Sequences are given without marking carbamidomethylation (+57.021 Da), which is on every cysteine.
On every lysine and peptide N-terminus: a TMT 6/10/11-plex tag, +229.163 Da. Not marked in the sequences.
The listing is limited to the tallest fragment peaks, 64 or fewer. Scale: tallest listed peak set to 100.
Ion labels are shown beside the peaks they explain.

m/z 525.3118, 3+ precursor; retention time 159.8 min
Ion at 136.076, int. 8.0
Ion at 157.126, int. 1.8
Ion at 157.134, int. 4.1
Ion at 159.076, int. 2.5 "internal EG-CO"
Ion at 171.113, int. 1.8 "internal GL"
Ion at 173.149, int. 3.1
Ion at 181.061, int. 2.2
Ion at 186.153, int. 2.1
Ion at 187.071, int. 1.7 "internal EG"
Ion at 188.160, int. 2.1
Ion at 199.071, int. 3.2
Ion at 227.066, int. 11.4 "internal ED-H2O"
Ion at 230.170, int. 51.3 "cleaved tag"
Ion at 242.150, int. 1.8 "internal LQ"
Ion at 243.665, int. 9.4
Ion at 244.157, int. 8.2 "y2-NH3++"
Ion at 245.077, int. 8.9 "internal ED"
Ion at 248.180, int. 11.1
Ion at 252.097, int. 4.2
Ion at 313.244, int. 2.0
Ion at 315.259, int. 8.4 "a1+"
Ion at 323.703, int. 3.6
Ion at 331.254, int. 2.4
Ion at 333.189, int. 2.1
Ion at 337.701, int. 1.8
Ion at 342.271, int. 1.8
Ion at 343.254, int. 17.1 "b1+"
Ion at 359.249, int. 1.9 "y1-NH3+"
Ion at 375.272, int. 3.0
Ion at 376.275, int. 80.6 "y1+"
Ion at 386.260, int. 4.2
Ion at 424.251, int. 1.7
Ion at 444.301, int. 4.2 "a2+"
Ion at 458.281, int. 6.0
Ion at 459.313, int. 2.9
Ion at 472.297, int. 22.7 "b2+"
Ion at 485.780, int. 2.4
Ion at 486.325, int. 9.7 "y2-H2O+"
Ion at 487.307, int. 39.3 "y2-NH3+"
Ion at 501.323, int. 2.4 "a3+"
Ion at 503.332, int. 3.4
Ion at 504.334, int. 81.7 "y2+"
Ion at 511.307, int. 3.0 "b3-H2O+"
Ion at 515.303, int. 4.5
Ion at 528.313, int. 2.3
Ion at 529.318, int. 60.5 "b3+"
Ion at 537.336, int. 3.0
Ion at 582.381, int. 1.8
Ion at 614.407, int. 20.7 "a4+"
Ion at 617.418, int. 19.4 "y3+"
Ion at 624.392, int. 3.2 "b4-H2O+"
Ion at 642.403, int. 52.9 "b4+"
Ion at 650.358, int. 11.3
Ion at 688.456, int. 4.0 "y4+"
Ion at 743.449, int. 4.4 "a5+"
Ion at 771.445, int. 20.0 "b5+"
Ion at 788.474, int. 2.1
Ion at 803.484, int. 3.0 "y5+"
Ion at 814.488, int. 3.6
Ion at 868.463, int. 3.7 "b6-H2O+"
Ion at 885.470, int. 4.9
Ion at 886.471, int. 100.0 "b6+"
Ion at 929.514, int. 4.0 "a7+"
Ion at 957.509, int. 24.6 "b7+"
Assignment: LEGLEDALQK
Conf.: 99%
Other candidates: none
Modifications: only the fixed ones | Monoisotopic mass: 1572.9129 Da | Precursor mass error: +0.4 ppm | Share of listed intensity explained: 85% | Bond coverage: 9 of 9 | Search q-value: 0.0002 | Observed mass: 1572.914 Da

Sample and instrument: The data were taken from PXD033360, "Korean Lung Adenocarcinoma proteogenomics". The sample was taken from Homo sapiens. The sample: material: lung tissue; clinical group: never-smoker lung adenocarcinoma without EGFR or ALK alteration; extract: tryptic peptides, high-pH reversed-phase fraction, global proteome; fraction: 19. Peptides were generated by digestion with trypsin. Mass spectrometer: Q Exactive. Fragmentation method: HCD.